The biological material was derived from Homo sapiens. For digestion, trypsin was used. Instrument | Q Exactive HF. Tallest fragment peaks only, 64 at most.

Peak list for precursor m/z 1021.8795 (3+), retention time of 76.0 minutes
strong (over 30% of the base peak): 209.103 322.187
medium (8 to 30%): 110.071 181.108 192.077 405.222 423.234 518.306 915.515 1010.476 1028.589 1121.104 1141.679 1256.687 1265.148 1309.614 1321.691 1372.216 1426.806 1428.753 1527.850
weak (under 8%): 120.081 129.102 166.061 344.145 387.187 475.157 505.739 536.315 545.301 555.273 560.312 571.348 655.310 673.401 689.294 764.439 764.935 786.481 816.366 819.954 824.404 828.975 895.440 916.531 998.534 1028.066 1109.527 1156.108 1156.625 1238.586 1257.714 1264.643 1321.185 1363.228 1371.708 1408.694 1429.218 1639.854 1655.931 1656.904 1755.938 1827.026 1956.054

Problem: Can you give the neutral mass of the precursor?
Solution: M = (m/z − 1.00728) × 3 = 3062.617 Da.

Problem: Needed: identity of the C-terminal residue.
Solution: Lysine, symbol K.

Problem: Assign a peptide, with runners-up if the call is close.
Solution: AHITLGC(+57.02)AADVEAVQTGLDLLEILRQEK
Probability correct: 0.99

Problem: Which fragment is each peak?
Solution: immonium H at 110.071, y1-H2O at 129.102, a2 at 181.108, b2 at 209.103, b3 at 322.187, int. DVE at 344.145, y3-NH3 at 387.187, b4-H2O at 405.222, b4 at 423.234, b10^2 at 505.739, b5-H2O at 518.306, b5 at 536.315, b11^2 at 555.273, y4 at 560.312, y9^2 at 571.348, b13^2 at 655.310, y5 at 673.401, y13^2 at 764.439, y13^2 iso1 at 764.935, y6 at 786.481, y14-NH3^2 at 819.954, b8 at 824.404, b9 at 895.440, y7 at 915.515, b10 at 1010.476, y8 at 1028.589, b11 at 1109.527, y9 at 1141.679, y21^2 at 1156.108, b12 at 1238.586, y23^2 at 1264.643, b13 at 1309.614, y24^2 at 1321.185, b25-H2O^2 at 1321.691, y25-NH3^2 at 1363.228, y25^2 at 1371.708, b14 at 1408.694, y12 at 1426.806, y13 at 1527.850, y14 at 1655.931

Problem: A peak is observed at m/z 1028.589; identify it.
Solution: The peak at m/z 1028.589 comes from y8, that is, the last 8 residues (LEILRQEK), charge 1+.

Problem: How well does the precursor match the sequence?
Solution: theoretical_mz=1021.8763; error=+3.1 ppm.